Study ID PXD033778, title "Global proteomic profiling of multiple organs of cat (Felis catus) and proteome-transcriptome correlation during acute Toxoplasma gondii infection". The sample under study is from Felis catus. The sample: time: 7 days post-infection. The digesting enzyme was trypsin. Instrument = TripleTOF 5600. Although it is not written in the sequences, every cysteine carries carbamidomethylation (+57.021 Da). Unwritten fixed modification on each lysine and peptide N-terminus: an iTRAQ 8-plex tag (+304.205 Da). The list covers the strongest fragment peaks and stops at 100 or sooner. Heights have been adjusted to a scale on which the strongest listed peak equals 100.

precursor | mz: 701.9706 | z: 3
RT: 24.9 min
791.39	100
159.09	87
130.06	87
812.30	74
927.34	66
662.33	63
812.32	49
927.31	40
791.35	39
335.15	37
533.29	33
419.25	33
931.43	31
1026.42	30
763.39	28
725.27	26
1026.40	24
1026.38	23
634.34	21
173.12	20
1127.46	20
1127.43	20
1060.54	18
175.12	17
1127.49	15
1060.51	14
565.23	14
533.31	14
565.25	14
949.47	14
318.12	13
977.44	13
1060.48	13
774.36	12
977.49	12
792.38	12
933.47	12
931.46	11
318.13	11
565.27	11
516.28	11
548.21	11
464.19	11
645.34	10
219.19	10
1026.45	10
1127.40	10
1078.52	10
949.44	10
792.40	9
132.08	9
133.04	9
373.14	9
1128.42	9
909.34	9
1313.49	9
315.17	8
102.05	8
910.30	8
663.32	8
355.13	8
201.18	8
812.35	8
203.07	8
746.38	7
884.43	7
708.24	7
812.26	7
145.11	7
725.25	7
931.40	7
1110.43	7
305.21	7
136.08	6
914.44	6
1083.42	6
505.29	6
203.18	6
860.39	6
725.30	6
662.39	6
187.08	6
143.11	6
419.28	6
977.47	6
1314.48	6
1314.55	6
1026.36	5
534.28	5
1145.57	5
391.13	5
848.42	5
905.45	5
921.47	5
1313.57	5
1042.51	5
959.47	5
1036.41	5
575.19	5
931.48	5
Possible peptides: {"NNEEWTVDSCTECR": "99%"}
Theoretical neutral mass: 2102.8940 Da; Mass error: -1.9 ppm; Intensity explained: 49%; Backbone bonds with an ion: 13 of 13; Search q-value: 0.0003; Source protein: Thrombospondin 1 (THBS1, A0ABI7YQD1); Location: 327-340; Taxon: Felis catus
Marked peaks: {"b4": 791.39, "immonium W": 159.09, "y6": 812.30, "y7": 927.34, "b3": 662.33, "y2": 335.15, "b2": 533.29, "b1": 419.25, "a4": 763.39, "y5": 725.27, "y8": 1026.40, "a3": 634.34, "y9": 1127.43, "y1": 175.12, "b6-H2O": 1060.51, "y4": 565.25, "a5": 949.47, "y2-NH3": 318.12, "b4-NH3": 774.36, "b2-NH3": 516.28, "y4-NH3": 548.21, "y3": 464.19, "b6": 1078.52, "immonium E": 102.05, "y7-NH3": 910.30, "internal DS": 203.07, "y5-NH3": 708.24, "y9-NH3": 1110.43, "b5": 977.47, "b5-H2O": 959.47}